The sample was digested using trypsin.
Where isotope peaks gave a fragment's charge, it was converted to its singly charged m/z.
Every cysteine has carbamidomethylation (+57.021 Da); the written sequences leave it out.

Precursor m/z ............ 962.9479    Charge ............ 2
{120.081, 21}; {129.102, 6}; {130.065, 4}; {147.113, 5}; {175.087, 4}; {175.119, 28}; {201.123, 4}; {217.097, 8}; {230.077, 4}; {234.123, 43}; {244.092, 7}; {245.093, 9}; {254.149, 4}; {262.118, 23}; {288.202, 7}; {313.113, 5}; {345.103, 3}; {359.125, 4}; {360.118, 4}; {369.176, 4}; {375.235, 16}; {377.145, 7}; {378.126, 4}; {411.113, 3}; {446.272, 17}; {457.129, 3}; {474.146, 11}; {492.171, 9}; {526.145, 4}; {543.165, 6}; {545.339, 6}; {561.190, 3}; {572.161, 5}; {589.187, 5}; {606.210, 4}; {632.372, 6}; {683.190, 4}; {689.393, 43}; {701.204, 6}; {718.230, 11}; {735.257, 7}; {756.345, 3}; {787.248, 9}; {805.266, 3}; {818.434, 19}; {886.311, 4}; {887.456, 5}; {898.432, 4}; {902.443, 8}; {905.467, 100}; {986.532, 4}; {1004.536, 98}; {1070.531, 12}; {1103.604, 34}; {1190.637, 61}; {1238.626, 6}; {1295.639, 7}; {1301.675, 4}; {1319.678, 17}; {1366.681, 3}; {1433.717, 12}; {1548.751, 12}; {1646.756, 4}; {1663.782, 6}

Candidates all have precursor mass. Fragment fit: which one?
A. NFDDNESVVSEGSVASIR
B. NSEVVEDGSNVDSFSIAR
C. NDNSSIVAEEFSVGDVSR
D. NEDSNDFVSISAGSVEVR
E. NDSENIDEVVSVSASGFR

Candidate A. The matched b and y ions number 21 for A, 2 for B, 2 for C, 5 for D and 2 for E.

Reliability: firm, 99%
Fragment ions: [(905.467, "y9"), (1004.536, "y10"), (1190.637, "y12"), (689.393, "y7"), (234.123, "a2"), (1103.604, "y11"), (175.119, "y1"), (262.118, "b2"), (120.081, "imm(F)"), (818.434, "y8"), (446.272, "y4"), (1319.678, "y13"), (375.235, "y3"), (1548.751, "y15"), (1433.717, "y14"), (718.230, "b6-NH3"), (474.146, "DDNE internal"), (492.171, "b4"), (245.093, "b2-NH3"), (735.257, "b6"), (244.092, "NE internal"), (288.202, "y2"), (377.145, "b3"), (545.339, "y5"), (632.372, "y6"), (1663.782, "y16"), (589.187, "b5-NH3"), (887.456, "y9-H2O"), (360.118, "b3-NH3"), (606.210, "b5"), (986.532, "y10-H2O"), (1301.675, "y13-H2O"), (201.123, "SI internal"), (378.126, "FDD internal"), (1646.756, "y16-NH3"), (230.077, "DN internal"), (805.266, "b7-NH3"), (345.103, "DDN internal")]